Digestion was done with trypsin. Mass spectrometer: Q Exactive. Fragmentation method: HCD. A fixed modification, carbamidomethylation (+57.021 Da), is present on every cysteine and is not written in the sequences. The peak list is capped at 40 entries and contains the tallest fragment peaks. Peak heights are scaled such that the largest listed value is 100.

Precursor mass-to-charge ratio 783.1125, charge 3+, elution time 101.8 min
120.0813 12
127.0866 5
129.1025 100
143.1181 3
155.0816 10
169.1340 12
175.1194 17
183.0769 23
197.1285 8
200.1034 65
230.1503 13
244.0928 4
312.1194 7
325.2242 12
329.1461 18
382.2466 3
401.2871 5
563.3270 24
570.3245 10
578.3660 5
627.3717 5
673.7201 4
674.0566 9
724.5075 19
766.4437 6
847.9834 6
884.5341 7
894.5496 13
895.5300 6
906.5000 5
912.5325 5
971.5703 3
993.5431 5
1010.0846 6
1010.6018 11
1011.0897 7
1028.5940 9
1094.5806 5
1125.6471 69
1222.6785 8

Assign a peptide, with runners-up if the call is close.
AQEPVKGPVSTKPGSCPIILIR
Confidence: confident, 99%

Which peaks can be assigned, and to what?
* 127.0866 = internal GP-28
* 155.0816 = internal GP
* 169.1340 = internal PV-28
* 175.1194 = y1
* 183.0769 = b2-17
* 197.1285 = internal PV
* 200.1034 = b2
* 230.1503 = internal TK
* 312.1194 = b3-17
* 325.2242 = internal PVK
* 329.1461 = b3
* 382.2466 = internal PVKG
* 401.2871 = y3
* 563.3270 = y10^2
* 578.3660 = internal PVKGPV
* 627.3717 = y11^2
* 724.5075 = y6
* 847.9834 = y16^2
* 884.5341 = y7
* 906.5000 = b9
* 971.5703 = y8
* 993.5431 = b10
* 1010.0846 = y19^2
* 1028.5940 = y9
* 1094.5806 = b11
* 1125.6471 = y10
* 1222.6785 = b12

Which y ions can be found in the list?
y1, y3, y6, y7, y8, y9, y10, y11, y16 and y19.

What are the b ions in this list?
b2, b3, b9, b10, b11 and b12.